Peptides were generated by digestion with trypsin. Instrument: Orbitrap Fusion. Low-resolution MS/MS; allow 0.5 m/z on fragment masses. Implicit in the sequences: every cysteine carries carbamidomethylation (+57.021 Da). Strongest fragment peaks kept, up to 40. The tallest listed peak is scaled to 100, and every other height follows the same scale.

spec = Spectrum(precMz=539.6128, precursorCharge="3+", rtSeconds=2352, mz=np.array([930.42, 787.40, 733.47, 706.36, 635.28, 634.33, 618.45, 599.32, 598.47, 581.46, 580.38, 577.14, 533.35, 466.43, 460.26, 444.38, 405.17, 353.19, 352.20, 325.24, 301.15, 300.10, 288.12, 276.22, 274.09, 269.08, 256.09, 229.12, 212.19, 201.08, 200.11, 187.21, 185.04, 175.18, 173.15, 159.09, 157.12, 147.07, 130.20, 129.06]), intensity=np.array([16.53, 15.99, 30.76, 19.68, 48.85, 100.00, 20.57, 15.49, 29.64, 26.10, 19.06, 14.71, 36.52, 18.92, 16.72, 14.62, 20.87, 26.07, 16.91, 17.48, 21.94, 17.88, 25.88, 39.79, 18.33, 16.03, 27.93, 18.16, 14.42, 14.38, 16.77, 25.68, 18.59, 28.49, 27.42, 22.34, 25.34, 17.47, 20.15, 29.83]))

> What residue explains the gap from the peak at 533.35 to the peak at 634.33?
With a residue mass of 101.05, threonine (T) matches the gap of 100.98.

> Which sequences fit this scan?
1. QAAVLDAGGTVTQETR	near certain, 99%

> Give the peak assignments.
175.18  y1
276.22  y2
405.17  y3
533.35  y4
634.33  y5
733.47  y6
200.11  b2
157.12  y1-H2O
352.20  b4-H2O
353.19  b4-NH3
580.38  b6-H2O
635.28  y5+i